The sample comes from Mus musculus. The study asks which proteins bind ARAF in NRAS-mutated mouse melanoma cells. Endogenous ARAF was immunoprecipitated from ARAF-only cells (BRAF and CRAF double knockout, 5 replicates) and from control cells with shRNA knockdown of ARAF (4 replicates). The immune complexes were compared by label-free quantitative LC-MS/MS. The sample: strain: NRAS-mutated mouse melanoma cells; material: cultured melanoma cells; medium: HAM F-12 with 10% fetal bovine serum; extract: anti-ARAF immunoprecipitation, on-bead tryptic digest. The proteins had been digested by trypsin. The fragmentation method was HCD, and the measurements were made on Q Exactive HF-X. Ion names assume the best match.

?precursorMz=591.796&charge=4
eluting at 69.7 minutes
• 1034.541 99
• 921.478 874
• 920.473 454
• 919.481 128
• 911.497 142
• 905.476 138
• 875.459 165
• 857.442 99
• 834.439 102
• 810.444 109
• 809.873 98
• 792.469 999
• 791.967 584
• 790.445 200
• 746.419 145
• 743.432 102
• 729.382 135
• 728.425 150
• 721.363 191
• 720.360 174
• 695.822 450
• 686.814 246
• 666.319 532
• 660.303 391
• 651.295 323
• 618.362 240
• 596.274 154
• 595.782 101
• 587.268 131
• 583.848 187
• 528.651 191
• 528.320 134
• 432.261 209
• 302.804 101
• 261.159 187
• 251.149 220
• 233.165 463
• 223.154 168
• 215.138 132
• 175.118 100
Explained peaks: a2 215.138, y3 432.261, b9-H2O++ 587.268, b9++ 596.274, y5 618.362, b10-H2O++ 651.295, b10++ 660.303, b11-H2O++ 686.814, b11++ 695.822, y6 746.419, b13++ 809.873, y7-H2O 857.442, y7 875.459
Possible sequences:
1) ELESFRHYEQAVEQSVWVK | high
Molecular formula: C107H158N28O33
Theoretical neutral mass: 2363.1546 Da
Matched intensity: 29%
Bonds covered: 7 of 18
Source protein: Tectonin beta-propeller repeat-containing protein 1 (Tecpr1, Q80VP0)
Position in protein: 598-616
Species: Mus musculus
Stretches of unproven order: E1-E9, S15-V16, W17-K19